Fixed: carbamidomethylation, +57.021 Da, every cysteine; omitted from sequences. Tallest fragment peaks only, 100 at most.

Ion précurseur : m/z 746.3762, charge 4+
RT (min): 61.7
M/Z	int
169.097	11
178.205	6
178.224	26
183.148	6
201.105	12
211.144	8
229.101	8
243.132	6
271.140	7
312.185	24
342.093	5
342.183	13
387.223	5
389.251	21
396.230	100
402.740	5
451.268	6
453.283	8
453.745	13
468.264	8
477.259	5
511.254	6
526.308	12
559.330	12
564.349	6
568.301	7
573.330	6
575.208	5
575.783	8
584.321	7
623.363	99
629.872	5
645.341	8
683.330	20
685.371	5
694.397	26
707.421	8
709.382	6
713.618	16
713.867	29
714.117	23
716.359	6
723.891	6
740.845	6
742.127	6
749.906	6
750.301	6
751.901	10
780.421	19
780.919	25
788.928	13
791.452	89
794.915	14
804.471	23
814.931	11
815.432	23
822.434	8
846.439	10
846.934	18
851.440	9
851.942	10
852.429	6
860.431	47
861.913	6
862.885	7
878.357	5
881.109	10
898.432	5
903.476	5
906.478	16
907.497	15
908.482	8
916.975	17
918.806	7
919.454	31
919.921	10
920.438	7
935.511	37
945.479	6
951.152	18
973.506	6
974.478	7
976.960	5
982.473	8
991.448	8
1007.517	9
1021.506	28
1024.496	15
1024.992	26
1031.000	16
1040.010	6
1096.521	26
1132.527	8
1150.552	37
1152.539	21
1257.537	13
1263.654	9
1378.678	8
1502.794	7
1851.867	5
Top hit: MPLK[GG]TLHPLLEDGCIEDDPAPHK[GG]K 25%; anything else 75%
Observed mass: 2981.476 Da
Peak labels: 169.097 [internal PA]; 183.148 [internal PL-CO]; 201.105 [a2]; 211.144 [internal PL]; 229.101 [b2]; 243.132 [internal LE]; 312.185 [y4^2]; 342.183 [b3]; 389.251 [y2]; 396.230 [y6^2]; 453.283 [internal PLK[GG]]; 453.745 [y7^2]; 468.264 [b7^2]; 477.259 [internal PHK[GG]]; 511.254 [y8^2]; 526.308 [y3]; 568.301 [internal PLLED]; 573.330 [b9^2]; 575.783 [y9^2]; 584.321 [b4]; 623.363 [y4]; 629.872 [b10^2]; 683.330 [y17^3]; 685.371 [b5]; 694.397 [y5]; 713.618 [y23^4]; 713.867 [y23^4 M+1]; 714.117 [y23^4 M+2]; 740.845 [y12^2]; 742.127 [parent-NH3^4]; 751.901 [b12^2]; 780.421 [b13^2]; 780.919 [b13^2 M+1]; 791.452 [y6]; 804.471 [internal PLK[GG]TLH]; 851.440 [b14-H2O^2]; 851.942 [b14-H2O^2 M+1]; 860.431 [b14^2]; 862.885 [y14^2]; 881.109 [y21^3]; 906.478 [y7]; 916.975 [b15^2]; 918.806 [y22^3]; 935.511 [b7]; 951.152 [y23^3]; 1021.506 [y8]; 1024.496 [y17^2]; 1024.992 [y17^2 M+1]; 1096.521 [b18^2]; 1132.527 [y9-H2O]; 1150.552 [y9]; 1263.654 [y10]; 1502.794 [b12]

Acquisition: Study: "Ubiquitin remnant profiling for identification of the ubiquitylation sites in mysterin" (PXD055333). Organism(s): Homo sapiens. The sample: strain: HEK293T; material: cells; genotype: mysterin RZ finger mutant (H4509A) overexpression; extract: K-ε-GG ubiquitin remnant peptide enrichment. Enzyme: trypsin. Fragmentation was carried out by HCD, with Orbitrap Fusion Lumos as the instrument.